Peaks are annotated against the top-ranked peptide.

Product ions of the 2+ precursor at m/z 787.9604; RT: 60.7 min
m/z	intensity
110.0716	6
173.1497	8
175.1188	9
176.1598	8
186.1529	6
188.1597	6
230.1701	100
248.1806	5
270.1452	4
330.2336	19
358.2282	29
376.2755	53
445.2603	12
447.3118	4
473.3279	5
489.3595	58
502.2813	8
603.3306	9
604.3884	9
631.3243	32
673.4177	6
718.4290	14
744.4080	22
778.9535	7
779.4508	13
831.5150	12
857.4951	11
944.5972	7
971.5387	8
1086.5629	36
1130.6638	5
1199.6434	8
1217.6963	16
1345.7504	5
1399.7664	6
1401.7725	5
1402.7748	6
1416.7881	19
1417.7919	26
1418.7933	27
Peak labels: {"y1 +K(tmt)": 376.2755, "y2 +I": 489.3595, "y3 +D": 604.3884, "y4 +N": 718.4290, "y5 +L": 831.5150, "y6 +I": 944.5972, "y8 +GE": 1130.6638, "y9 +S": 1217.6963, "b1 +(tmt)-Q": 358.2282, "b2 +S": 445.2603, "b3 +G": 502.2813, "b4 +E": 631.3243, "b5 +I": 744.4080, "b6 +L": 857.4951, "b7 +N": 971.5387, "b8 +D": 1086.5629, "b9 +I": 1199.6434, "a1": 330.2336, "a4": 603.3306, "precursor-H2O^2": 778.9535, "precursor-NH3^2": 779.4508, "intact tag": 230.1701}
Best candidate: (tmt)-QSGEILNDIK(tmt) - 99%
Modified residues: a TMT 6/10/11-plex tag on the N-terminus and a TMT 6/10/11-plex tag on K10
Formula: C63[13C]8H121N15[15N]2O22
Calculated monoisotopic mass: 1573.9081 Da
Mass error: -1.2 ppm
Backbone bonds with an ion: 9 of 9
Source protein: Nebulin (NEB, F6U1P4)
Protein positions: 5380-5389
Taxon: Equus caballus
Stretches of unproven order: none

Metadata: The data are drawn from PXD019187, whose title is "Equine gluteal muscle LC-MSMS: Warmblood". Organism of origin: Equus caballus. Conditions of this sample: strain: Warmblood; material: gluteus medius muscle; mixed groups: myofibrillar myopathy and control horses in one TMT10 set; extract: RIPA buffer protein extract, tryptic peptides. The proteins underwent trypsin digestion. Data acquired on Q Exactive HF.